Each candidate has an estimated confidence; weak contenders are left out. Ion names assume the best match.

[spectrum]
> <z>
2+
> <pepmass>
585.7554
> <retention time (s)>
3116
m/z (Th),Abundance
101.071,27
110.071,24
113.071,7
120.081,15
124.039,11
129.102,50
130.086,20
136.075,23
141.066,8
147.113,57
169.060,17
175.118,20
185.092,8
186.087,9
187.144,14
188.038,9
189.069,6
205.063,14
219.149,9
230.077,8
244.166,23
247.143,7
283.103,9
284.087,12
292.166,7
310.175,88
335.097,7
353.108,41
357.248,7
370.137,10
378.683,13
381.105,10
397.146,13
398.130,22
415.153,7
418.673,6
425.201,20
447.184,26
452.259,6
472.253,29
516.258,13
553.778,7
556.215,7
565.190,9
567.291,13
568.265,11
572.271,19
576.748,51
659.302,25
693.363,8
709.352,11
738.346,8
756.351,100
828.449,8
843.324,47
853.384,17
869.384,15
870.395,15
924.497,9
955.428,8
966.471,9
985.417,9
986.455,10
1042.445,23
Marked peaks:
- y1, 147.113
- y2, 310.175
- y3, 425.201
- y4, 572.271
- y5, 659.302
- y6, 756.351
- y6^2, 378.683
- y7, 870.395
- y8, 985.417
- y9, 1042.445
- b2, 186.087
- b4, 415.153
- y1-H2O, 129.102
- y1-NH3, 130.086
- y2-H2O, 292.166
- y6-H2O, 738.346
- b2-NH3, 169.060
- b3-H2O, 283.103
- b3-NH3, 284.087
- b4-H2O, 397.146
- b4-NH3, 398.130
- b8-H2O, 843.324
- a1, 101.071
- precursor-H2O^2, 576.748
- int(PS), 185.092
- int(DN), 230.077
- int(PSFD), 447.184
- imm F, 120.081
- imm Y, 136.075
Proposed peptides:
  QGDNPSFDYK, probability 99%
Monoisotopic mass: 1169.4989 Da | Mass error: -2.3 ppm | Intensity explained: 64% | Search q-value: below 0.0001

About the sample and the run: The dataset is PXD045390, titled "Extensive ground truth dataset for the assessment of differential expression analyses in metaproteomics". Enzyme used for proteolysis: trypsin. MS2 spectra: HCD, acquired on Orbitrap Exploris 480.